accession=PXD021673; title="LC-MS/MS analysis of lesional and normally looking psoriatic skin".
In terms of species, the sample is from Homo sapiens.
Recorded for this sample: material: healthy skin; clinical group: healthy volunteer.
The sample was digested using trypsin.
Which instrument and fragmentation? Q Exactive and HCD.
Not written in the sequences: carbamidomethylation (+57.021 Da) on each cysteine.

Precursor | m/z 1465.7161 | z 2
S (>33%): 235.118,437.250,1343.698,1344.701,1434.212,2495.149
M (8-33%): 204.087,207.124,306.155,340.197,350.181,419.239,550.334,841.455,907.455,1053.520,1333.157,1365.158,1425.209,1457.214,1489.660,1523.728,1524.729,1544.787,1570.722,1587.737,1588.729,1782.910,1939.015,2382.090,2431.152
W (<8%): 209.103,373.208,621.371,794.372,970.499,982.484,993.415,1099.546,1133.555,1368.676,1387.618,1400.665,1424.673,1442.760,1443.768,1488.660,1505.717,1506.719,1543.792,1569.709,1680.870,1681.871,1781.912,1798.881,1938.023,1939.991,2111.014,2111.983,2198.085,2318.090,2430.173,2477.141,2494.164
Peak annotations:
  340.197 y3 +HAI
  437.250 y4 +P
  550.334 y5 +L
  621.371 y6 +A
  841.455 y8 +GY
  970.499 y9 +E
  1133.555 y10 +Y
  1343.698 y12 +PI
  1442.760 y13 +V
  1680.870 y15 +HT
  1781.912 y16 +T
  1938.023 y18 +GV
  373.208 b4
  993.415 b10
  1387.618 b14
  1488.660 b15 +T
  1587.737 b16 +V
  794.372 b16^2
  2494.164 b24
  419.239 y4-H2O
  1523.728 b16-CH4SO
  1569.709 b16-H2O
  2430.173 b24-CH4SO
  1457.214 precursor-NH3^2
  306.155 int(PHA)
  1344.701 y12+i
  1443.768 y13+i
  1489.660 b15+i
  1524.729 b16-CH4SO+i
  1570.722 b16-H2O+i
  1588.729 b16+i
  1681.871 y15+i
  1782.910 y16+i
Proposed sequence: TTGIVM[+15.9949]DSGDGVTHTVPIYEGYALPHAI
P(correct): 99%
Modified residues: oxidation on M6
Formula: C130H200N32O43S
Monoisotopic mass: 2929.4168 Da
Stretches of unproven order: T1-I4, V5-D10, G11-V12, P17-I18, G21-Y22, H26-I28